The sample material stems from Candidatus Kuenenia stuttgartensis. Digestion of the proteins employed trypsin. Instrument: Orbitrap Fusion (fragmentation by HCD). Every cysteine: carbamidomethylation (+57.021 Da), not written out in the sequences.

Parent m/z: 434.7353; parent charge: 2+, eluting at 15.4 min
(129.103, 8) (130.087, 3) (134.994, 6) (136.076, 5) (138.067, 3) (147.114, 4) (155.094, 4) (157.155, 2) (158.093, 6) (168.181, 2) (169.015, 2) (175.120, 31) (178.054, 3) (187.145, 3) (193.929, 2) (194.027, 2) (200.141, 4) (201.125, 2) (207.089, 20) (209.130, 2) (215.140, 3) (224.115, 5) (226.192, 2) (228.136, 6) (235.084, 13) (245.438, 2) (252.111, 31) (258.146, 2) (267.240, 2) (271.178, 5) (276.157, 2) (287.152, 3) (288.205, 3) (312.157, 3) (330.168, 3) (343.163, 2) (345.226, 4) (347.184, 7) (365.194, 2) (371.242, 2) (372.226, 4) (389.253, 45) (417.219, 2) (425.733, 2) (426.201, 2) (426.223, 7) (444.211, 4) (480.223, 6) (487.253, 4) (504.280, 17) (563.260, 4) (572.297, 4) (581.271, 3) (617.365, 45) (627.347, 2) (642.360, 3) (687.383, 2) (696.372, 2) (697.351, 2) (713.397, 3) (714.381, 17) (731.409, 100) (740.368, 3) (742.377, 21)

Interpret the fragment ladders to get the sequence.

In neutral form, the 2+ precursor at m/z 434.7353 has a mass of 867.456 Da.

y ions in order from the C-terminus, measured from water plus a proton (19.018):
y1 175.120: +156.102 = R
y2 288.205: +113.085 = L/I
y3 389.253: +101.048 = T
y4 504.280: +115.027 = D
y5 617.365: +113.085 = L/I
y6 731.409: +114.044 = N
From the last y ion up to MH+: 137.05 = H

From a start of one proton (1.007), the b ions read from the N-terminal end:
b2 252.111: +251.104 = perhaps H + N (order unknown)
b3 365.194: +113.083 = L/I
b4 480.223: +115.029 = D
b5 581.271: +101.048 = T
Delta (MH+ - H2O - last b): 269.18 = perhaps L/I + R (order unknown)

HNLDTLR, calculated mass 867.456 Da, is the peptide that was matched. Note that the steps do not separate L from I.

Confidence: 99%
Fragment annotation: 175.120 y1; 288.205 y2; 389.253 y3; 504.280 y4; 617.365 y5; 731.409 y6; 252.111 b2; 365.194 b3; 480.223 b4; 581.271 b5; 158.093 y1-NH3; 271.178 y2-NH3; 371.242 y3-H2O; 372.226 y3-NH3; 487.253 y4-NH3; 713.397 y6-H2O; 714.381 y6-NH3; 235.084 b2-NH3; 347.184 b3-H2O; 563.260 b5-H2O; 224.115 a2; 425.733 p-H2O++; 426.223 p-NH3++; 187.145 TL-CO internal; 200.141 NL-CO internal; 215.140 TL internal; 228.136 NL internal; 312.157 LDT-H2O internal; 330.168 LDT internal; 343.163 NLD internal; 444.211 NLDT internal